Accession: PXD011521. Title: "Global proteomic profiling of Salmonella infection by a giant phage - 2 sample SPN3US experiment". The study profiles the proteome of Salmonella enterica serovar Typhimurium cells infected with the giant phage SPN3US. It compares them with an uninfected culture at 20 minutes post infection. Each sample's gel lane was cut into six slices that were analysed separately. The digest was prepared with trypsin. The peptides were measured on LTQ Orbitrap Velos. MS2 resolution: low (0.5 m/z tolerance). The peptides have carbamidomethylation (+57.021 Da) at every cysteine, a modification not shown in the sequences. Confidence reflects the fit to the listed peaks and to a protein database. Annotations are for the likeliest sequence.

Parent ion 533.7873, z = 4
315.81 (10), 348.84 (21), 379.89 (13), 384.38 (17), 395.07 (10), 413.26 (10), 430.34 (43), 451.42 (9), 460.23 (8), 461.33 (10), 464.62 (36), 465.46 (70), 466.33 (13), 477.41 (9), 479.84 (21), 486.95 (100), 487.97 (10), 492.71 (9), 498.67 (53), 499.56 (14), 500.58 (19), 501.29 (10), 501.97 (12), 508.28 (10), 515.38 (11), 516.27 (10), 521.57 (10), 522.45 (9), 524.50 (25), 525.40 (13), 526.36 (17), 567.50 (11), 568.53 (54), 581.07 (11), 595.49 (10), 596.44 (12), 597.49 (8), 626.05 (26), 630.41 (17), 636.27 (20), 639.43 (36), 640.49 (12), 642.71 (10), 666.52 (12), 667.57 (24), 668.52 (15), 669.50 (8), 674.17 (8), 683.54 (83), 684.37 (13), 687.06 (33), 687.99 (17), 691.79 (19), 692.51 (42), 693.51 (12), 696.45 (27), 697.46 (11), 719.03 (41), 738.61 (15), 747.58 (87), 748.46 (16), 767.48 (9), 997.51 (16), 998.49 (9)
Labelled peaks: y8^2 (486.95), y13^2 (747.58), y11^2 (683.54), y9^2 (568.53), y13^3 (498.67), y7^2 (430.34), y12^2 (719.03), b6 (639.43), b7 (696.45), y10^2 (626.05), y5 (630.41), b5 (526.36), b10 (997.51), b6+i (640.49), b7+i (697.46), b11^2 (581.07), b8 (767.48), b10+i (998.49)
Best hit: ILGLEIGADDYITKPFNPR
Probability: 99%
Competing matches: none close
Formula: C98H154N24O29
Calculated monoisotopic mass: 2131.1314 Da
Error: -5.3 ppm
Matched intensity: 47%
Bonds covered: 9 of 18
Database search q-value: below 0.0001
Observed mass: 2131.120 Da